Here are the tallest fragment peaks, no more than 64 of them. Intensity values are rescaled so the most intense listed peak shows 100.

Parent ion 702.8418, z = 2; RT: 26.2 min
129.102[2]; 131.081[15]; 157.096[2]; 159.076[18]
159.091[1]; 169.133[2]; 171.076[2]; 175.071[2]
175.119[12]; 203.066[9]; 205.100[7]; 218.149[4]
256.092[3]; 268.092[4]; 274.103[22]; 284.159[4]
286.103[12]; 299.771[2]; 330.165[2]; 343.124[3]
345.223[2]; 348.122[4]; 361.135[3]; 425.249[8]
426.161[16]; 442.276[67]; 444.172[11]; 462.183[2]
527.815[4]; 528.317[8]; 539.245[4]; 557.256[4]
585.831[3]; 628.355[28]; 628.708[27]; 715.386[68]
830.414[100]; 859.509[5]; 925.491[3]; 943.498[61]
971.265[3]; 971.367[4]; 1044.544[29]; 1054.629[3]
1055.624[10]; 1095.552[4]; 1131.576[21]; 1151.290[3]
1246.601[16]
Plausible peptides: {"SADSTLDSWPAVR": 0.99}
Mods: none
Molecular formula: C60H93N17O22
Calculated mass: 1403.6681 Da
Precursor error: +0.7 ppm
Order not fixed by the main ion series: S1-A2, A11-V12
Assignments:
129.102[2] [?]; 131.081[15] [a(2)]; 157.096[2] [?]; 159.076[18] [b(2)]
159.091[1] [imm. W]; 169.133[2] [?]; 171.076[2] [?]; 175.071[2] [int. DS-CO]
175.119[12] [y(1)]; 203.066[9] [int. DS]; 205.100[7] [?]; 218.149[4] [?]
256.092[3] [b(3)-H2O]; 268.092[4] [?]; 274.103[22] [b(3)]; 284.159[4] [?]
286.103[12] [?]; 299.771[2] [?]; 330.165[2] [int. TLD]; 343.124[3] [b(4)-H2O]
345.223[2] [y(3)]; 348.122[4] [?]; 361.135[3] [b(4)]; 425.249[8] [y(4)-NH3]
426.161[16] [?]; 442.276[67] [y(4)]; 444.172[11] [b(5)-H2O]; 462.183[2] [b(5)]
527.815[4] [?]; 528.317[8] [?]; 539.245[4] [?]; 557.256[4] [b(6)-H2O]
585.831[3] [?]; 628.355[28] [y(5)]; 628.708[27] [?]; 715.386[68] [y(6)]
830.414[100] [y(7)]; 859.509[5] [?]; 925.491[3] [y(8)-H2O]; 943.498[61] [y(8)]
971.265[3] [?]; 971.367[4] [?]; 1044.544[29] [y(9)]; 1054.629[3] [?]
1055.624[10] [?]; 1095.552[4] [?]; 1131.576[21] [y(10)]; 1151.290[3] [?]
1246.601[16] [y(11)]

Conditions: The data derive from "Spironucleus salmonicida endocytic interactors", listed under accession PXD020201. Material from Spironucleus salmonicida was analysed. Recorded for this sample: extract: native anti-HA co-immunoprecipitation eluate. Proteolytic enzyme: trypsin. MS instrument: Orbitrap Fusion Lumos.